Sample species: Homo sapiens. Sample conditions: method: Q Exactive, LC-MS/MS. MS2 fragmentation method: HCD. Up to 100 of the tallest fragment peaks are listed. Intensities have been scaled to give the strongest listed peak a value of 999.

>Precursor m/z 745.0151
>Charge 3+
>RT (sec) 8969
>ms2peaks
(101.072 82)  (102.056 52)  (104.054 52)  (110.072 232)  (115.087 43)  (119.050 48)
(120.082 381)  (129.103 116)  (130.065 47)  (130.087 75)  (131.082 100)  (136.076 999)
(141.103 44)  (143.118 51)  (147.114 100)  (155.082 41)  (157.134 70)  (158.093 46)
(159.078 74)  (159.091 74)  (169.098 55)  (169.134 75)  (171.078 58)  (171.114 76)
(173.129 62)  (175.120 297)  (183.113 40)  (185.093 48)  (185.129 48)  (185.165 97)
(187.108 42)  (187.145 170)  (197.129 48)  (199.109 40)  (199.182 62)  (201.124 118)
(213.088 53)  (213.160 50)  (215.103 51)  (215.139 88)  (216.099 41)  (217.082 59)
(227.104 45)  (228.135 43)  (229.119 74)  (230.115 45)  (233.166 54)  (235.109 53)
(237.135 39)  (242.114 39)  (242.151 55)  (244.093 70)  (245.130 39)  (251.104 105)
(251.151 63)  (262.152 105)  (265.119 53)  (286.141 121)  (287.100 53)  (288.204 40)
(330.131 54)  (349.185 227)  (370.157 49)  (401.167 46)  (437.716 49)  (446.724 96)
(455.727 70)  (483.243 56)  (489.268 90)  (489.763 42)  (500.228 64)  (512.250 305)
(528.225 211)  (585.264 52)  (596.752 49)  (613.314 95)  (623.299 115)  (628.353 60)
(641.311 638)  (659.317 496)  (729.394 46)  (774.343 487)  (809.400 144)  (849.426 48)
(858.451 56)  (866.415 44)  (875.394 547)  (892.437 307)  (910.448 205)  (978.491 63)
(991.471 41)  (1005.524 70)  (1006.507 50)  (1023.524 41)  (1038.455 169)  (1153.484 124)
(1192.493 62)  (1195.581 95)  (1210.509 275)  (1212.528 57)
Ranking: {"SATMHLPATIGDYTDFYSSR": "99%"}
Theoretical neutral mass: 2232.0157 Da
Error: +3.5 ppm
Backbone bonds with an ion: 15 of 19
Measured neutral mass: 2232.023 Da
Residues whose order the peaks leave open: S1-A2, T3-H5, P7-A8
Fragment annotation: immonium M = 104.05 | immonium H = 110.07 | immonium F = 120.08 | a2 = 131.08 | immonium Y = 136.08 | internal PA-CO = 141.10 | internal IG-CO = 143.12 | y1-NH3 = 158.09 | b2 = 159.08 | internal PA = 169.10 | internal IG = 171.11 | y1 = 175.12 | internal TI-CO = 187.15 | internal TI-H2O = 197.13 | internal TI = 215.14 | internal TD = 217.08 | b3-H2O = 242.11 | internal YS = 251.10 | internal HL = 251.15 | y2 = 262.15 | internal YT = 265.12 | internal IGD = 286.14 | y3 = 349.19 | internal TMH = 370.16 | b9-H2O^2 = 446.72 | b9^2 = 455.73 | internal TMHL = 483.24 | a5 = 500.23 | y4 = 512.25 | b5 = 528.23 | y10-H2O^2 = 596.75 | a6 = 613.31 | b6-H2O = 623.30 | b6 = 641.31 | y5 = 659.32 | y6 = 774.34 | b8 = 809.40 | y7 = 875.39 | b9-H2O = 892.44 | b9 = 910.45 | b10-H2O = 1005.52 | b10 = 1023.52 | y8 = 1038.46 | y9 = 1153.48 | y10-H2O = 1192.49 | b12 = 1195.58 | y10 = 1210.51